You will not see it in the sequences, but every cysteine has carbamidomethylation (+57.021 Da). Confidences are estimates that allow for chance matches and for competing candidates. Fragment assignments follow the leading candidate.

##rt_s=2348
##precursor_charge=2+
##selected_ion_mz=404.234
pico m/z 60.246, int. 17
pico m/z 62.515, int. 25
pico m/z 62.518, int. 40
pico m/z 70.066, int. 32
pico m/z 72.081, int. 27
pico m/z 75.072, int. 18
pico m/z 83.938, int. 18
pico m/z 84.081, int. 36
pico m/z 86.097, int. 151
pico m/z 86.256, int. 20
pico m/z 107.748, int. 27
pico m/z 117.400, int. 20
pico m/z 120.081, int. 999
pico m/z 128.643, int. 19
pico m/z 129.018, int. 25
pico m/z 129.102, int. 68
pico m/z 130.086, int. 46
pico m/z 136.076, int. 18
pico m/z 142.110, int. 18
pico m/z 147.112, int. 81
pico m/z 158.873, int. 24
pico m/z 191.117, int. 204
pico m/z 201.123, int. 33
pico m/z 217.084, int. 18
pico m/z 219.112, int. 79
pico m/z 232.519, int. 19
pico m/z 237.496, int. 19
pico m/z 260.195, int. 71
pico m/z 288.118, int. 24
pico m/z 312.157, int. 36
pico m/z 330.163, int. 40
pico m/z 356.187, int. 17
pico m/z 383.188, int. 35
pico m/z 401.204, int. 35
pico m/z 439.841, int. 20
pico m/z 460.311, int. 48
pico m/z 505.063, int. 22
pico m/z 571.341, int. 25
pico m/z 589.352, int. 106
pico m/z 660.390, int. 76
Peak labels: 84.081 -> immonium K-NH3, 86.097 -> immonium L/I, 120.081 -> immonium F, 129.102 -> y1-H2O, 130.086 -> y1-NH3, 147.112 -> y1, 191.117 -> a2, 201.123 -> internal-SL, 219.112 -> b2, 260.195 -> y2, 288.118 -> internal-AES, 330.163 -> internal-ESL, 401.204 -> internal-AESL, 460.311 -> y4, 571.341 -> y5-H2O, 589.352 -> y5, 660.390 -> y6
Hits:
* FAESLLK, near certain, 99%
Calculated mass: 806.4538 Da
Explained intensity: 80%
Bonds covered: 5 of 6
Protein's organism: Aspergillus brasiliensis

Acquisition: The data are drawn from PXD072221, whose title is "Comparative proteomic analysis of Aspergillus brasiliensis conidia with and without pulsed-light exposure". The sample under study is from Aspergillus brasiliensis CBS 101740. Sample details: strain: CBS 101740; material: conidia; treatment: untreated control; dose: 0 J/cm2. Peptides were generated by digestion with trypsin. For these measurements the instrument was Q Exactive HF.